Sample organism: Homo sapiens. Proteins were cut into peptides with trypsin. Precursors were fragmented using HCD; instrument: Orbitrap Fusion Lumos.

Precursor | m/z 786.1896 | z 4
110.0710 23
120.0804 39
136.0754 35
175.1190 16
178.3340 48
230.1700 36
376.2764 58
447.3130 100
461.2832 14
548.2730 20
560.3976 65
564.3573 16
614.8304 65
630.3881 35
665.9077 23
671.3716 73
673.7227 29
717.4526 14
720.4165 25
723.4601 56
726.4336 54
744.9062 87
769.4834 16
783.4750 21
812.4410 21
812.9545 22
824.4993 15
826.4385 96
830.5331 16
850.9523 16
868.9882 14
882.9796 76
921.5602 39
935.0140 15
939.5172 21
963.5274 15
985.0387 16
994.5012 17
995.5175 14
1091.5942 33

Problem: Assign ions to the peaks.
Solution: 376.2764 [y1]; 447.3130 [y2]; 560.3976 [y3]; 723.4601 [y4]; 921.5602 [y6]; 461.2832 [y6++]; 963.5274 [b6]; 1091.5942 [b7]; 614.8304 [b8++]; 671.3716 [b9++]; 744.9062 [b10++]; 826.4385 [b11++]; 882.9796 [b12++]; 939.5172 [b13++]; 110.0710 [Imm-H]; 120.0804 [Imm-F]; 136.0754 [Imm-Y]; 230.1700 [intact tag]

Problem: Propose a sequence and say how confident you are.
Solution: EK[TMT6plex]LEAYQHLFYLLQTNPTYLAK[TMT6plex]
Probability: 99%
Other contenders: nothing close